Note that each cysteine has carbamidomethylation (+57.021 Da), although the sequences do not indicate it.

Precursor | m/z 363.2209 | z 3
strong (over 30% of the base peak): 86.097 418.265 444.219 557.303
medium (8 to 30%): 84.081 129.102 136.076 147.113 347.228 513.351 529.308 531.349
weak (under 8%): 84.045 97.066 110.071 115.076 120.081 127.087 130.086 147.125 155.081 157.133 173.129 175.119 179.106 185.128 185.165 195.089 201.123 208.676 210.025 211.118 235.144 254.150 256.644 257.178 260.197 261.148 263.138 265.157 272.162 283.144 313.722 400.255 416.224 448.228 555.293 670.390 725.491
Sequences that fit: {"ARSELLASIK": "firm, 99%"}
Modified residues: none
Molecular formula: C47H86N14O15
Precursor mass error: +1.1 ppm
Intensity explained: 80%
Bonds covered: 6 of 9
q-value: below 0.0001
From protein: Integration host factor (RAM_43155, A0A9R0UDS7)
Position in protein: 10-19
Protein's organism: Amycolatopsis mediterranei
Order taken from the database: A1-E4
Ion assignments:
84.045: E-H2O immonium
84.081: K-NH3 immonium
86.097: L/I immonium
129.102: y1-H2O
130.086: y1-NH3
147.113: y1
157.133: int. LA-CO
185.128: int. LA
201.123: y4-NH3++
211.118: b2-NH3
254.150: int. LAS-H2O
260.197: y2
272.162: int. LAS
347.228: y3
400.255: y4-H2O
416.224: a4
418.265: y4
444.219: b4
529.308: a5
531.349: y5
557.303: b5
670.390: b6

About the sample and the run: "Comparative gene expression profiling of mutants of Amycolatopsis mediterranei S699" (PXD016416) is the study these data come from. Biological source: Amycolatopsis mediterranei S699. Digestion protease: trypsin. Source instrument: Q Exactive.